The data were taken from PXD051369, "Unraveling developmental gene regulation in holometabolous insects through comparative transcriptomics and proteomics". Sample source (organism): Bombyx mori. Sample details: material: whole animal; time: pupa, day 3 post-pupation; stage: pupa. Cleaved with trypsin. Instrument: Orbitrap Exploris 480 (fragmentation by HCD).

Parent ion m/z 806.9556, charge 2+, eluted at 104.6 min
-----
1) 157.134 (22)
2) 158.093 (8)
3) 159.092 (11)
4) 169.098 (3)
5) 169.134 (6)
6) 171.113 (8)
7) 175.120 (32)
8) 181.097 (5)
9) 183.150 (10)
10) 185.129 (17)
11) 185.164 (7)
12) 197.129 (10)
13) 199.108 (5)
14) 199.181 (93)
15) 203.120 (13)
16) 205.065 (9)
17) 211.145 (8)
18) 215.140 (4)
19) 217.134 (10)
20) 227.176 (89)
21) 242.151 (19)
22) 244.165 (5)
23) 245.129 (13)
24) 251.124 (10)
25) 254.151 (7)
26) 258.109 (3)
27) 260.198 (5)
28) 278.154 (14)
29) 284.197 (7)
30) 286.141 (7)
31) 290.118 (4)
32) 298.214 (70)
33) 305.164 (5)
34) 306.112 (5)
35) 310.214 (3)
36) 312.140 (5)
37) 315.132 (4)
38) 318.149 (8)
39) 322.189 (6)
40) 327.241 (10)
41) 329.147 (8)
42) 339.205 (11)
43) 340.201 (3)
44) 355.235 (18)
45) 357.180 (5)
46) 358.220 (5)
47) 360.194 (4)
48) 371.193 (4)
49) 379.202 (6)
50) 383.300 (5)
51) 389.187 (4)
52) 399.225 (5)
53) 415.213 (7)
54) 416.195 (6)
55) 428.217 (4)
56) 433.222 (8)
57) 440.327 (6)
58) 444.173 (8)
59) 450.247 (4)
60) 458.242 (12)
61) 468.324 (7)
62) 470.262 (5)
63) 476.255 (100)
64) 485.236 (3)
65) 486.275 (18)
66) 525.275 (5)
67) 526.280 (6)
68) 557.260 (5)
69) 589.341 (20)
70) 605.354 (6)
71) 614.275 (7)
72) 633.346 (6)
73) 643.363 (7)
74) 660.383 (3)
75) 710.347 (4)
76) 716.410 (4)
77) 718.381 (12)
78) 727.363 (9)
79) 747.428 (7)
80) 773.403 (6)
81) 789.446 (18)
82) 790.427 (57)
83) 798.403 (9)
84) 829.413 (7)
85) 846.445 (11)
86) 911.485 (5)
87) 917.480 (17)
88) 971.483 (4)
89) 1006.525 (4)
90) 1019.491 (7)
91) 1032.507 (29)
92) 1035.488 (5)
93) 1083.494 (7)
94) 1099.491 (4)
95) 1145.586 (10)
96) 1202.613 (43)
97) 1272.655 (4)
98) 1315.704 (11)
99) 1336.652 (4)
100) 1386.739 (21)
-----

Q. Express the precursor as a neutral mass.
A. M = (m/z − 1.00728) × 2 = 1611.897 Da.

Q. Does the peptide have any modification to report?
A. Negative.

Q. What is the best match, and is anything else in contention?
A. IIALGLDAQELPTMK (99%)

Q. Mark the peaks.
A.
- 476.26: y4
- 199.18: a2
- 227.18: b2
- 298.21: b3
- 1202.61: y11
- 1032.51: y9
- 157.13: internal IA-CO
- 1386.74: y13
- 589.34: y5
- 242.15: internal ALG
- 355.24: internal IALG
- 917.48: y8
- 185.13: internal IA
- 278.15: y2
- 458.24: y4-H2O
- 718.38: y6
- 1315.70: y12
- 846.45: y7
- 1145.59: y10
- 183.15: internal LP-CO
- 329.15: internal AQE
- 444.17: internal DAQE
- 171.11: internal LG
- 211.15: internal LP
- 284.20: internal LGL
- 286.14: internal GLD
- 415.21: y7-NH3 2+
- 468.32: b5
- 829.41: y7-NH3
- 379.20: y3
- 440.33: a5
- 181.10: internal PT-H2O
- 357.18: internal GLDA
- 199.11: internal PT
- 399.23: internal LGLD
- 371.19: internal QEL
- 315.13: internal DAQ
- 428.22: internal LDAQ
- 258.11: internal QE

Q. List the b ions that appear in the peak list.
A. b2, b3 and b5.

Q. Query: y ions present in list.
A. y2, y3, y4, y5, y6, y7, y8, y9, y10, y11, y12 and y13.

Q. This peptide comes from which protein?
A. Sedoheptulokinase (101739194, A0A8R2AKZ8), residues 345 to 359.

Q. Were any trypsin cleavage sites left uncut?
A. None were missed.